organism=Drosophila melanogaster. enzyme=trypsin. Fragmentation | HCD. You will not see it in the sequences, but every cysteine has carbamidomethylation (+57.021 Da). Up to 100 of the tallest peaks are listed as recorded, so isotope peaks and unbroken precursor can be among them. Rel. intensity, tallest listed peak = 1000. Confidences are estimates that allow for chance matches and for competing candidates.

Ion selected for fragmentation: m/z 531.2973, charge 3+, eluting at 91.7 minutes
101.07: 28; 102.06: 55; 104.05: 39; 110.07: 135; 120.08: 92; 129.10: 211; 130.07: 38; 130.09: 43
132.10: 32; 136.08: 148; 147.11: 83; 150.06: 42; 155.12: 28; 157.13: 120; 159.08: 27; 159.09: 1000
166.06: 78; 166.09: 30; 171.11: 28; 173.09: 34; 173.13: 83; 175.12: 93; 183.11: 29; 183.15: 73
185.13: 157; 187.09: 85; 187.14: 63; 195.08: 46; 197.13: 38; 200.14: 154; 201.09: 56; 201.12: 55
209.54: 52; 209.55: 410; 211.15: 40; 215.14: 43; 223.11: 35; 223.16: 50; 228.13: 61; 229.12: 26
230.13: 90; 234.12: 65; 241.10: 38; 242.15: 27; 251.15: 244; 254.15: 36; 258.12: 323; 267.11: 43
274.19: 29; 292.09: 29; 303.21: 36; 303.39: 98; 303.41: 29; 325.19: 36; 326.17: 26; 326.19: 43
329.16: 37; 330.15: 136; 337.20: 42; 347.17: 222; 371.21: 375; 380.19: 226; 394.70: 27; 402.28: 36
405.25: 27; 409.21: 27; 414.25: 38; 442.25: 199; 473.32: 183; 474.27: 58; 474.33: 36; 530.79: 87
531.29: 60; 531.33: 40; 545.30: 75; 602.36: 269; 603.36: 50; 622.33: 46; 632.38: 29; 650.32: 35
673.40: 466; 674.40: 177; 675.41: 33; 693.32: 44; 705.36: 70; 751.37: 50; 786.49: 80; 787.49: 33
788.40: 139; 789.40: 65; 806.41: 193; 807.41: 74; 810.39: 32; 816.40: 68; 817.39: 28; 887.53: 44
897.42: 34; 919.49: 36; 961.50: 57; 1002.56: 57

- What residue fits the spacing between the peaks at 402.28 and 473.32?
  Here the gap is 71.04, a match for alanine (A) with its residue mass of 71.04.

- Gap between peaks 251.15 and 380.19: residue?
  Difference 129.04, in line with glutamate (E) (residue mass 129.04).

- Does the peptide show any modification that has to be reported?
  No reportable modification.

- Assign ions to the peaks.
  y6 at 673.40, y5 at 602.36, b2 at 251.15, b3 at 380.19, y1-H2O at 129.10, b7 at 806.41, y4 at 473.32, y6 13C at 674.40, b7-H2O at 788.40, immonium H at 110.07, y1 at 147.11, y7 at 786.49, b7 13C at 807.41, b6 at 705.36, b7-H2O 13C at 789.40, y9 at 1002.56, immonium E at 102.06, a2 at 223.16, y5 13C at 603.36, y8 at 887.53, y1-NH3 at 130.09, y6²⁺ at 337.20, y4 13C at 474.33, b8 at 919.49, y3 at 402.28, y2 at 303.21, y7 13C at 787.49, y6 13C2 at 675.41, b7-H2O²⁺ at 394.70, int(PID) at 326.17

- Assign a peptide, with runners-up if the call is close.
  LHEPIDTLAEAVRK - good

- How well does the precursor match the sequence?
  Theoretical m/z 531.2983; mass error -1.8 ppm.

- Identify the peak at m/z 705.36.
  m/z 705.36 is b6: the first 6 residues (LHEPID), charge 1+.